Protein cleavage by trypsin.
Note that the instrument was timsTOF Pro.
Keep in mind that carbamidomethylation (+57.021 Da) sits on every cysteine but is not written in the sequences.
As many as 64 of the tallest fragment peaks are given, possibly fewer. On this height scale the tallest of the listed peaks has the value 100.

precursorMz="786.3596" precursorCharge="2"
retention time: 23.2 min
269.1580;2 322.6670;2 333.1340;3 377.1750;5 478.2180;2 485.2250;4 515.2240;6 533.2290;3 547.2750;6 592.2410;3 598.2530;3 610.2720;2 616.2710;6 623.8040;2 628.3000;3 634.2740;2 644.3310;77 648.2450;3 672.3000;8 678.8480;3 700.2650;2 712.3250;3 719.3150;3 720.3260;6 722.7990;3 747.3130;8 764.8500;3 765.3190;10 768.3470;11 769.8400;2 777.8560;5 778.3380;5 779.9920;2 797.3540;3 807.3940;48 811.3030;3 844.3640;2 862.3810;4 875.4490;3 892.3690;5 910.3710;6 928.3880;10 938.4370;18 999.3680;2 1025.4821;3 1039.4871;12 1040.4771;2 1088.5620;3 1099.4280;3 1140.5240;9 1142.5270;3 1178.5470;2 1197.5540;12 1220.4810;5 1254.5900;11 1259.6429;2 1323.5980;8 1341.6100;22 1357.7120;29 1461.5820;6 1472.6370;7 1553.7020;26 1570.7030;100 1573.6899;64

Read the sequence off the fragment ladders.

Given a precursor m/z of 786.3596 and a charge of 2+, the neutral mass equals 1570.705 Da.

y ladder, starting at 19.018 for water plus a proton, read from the C-terminus:
y 377.1750: +358.1572 = an unassigned stretch
y 547.2750: +170.1000 = a gap consistent with A + V, or G + L/I
y 644.3310: +97.0560 = P
y 807.3940: +163.0630 = Y
y 938.4370: +131.0430 = M
y 1039.4871: +101.0501 = T
y 1140.5240: +101.0369 = T
y 1197.5540: +57.0300 = G
y 1254.5900: +57.0360 = G
y 1341.6100: +87.0200 = S
y 1472.6370: +131.0270 = M
MH+ minus the last y ion: 99.07 = V

Stepping through the b ions from the N-terminus, beginning from a proton (1.007):
b 533.2290: +532.2217 = an unassigned stretch
b 634.2740: +101.0450 = T
b 765.3190: +131.0450 = M
b 928.3880: +163.0690 = Y

That gives VMSGGTTMYP{170.1000}{358.1572}; these steps do not settle the rest.

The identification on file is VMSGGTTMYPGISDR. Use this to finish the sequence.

170.1000: GI, 170.106 by calculation
358.1572: SDR, 358.160 by calculation
Total: 1570.712 Da calculated, 1570.705 Da from the precursor.

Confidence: secure
Annotated peaks:
* 377.1750 = y3
* 547.2750 = y5
* 644.3310 = y6
* 807.3940 = y7
* 938.4370 = y8
* 1039.4871 = y9
* 1140.5240 = y10
* 1197.5540 = y11
* 1254.5900 = y12
* 1341.6100 = y13
* 1472.6370 = y14
* 533.2290 = b6
* 634.2740 = b7
* 765.3190 = b8
* 928.3880 = b9
* 1323.5980 = y13-H2O
* 515.2240 = b6-H2O
* 616.2710 = b7-H2O
* 747.3130 = b8-H2O
* 910.3710 = b9-H2O
* 777.8560 = precursor-NH3(2+)